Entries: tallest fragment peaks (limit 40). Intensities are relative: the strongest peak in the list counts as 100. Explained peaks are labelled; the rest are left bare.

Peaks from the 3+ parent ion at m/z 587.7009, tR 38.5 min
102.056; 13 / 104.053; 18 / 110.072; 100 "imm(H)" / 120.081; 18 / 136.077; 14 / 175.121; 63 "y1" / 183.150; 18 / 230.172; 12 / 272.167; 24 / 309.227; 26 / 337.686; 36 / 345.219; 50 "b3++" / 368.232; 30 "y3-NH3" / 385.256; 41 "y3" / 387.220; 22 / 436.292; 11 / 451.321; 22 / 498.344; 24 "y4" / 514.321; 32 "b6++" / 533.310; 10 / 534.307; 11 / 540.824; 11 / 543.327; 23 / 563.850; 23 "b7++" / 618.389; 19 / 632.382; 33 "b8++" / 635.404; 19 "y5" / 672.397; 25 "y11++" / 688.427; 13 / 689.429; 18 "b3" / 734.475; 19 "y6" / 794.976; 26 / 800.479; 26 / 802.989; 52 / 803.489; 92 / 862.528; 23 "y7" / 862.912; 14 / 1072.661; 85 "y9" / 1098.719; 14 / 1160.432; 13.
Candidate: (+304.21)-LRDPLQVHLPLR
ID confidence: very strong, 99%
Mods: a TMTpro tag on the N-terminus; Elemental formula: C74[13C]7H138N22[15N]2O19; Intensity explained: 51%; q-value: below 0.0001; Organism: Mus musculus; Order taken from the database: R2-D3, P4-L5, P10-L11

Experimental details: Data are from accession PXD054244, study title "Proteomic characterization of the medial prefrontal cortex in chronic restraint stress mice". The sample was prepared from Mus musculus. Sample conditions: material: medial prefrontal cortex. Proteins were subjected to digestion with trypsin. Instrument of acquisition: Orbitrap Fusion Lumos.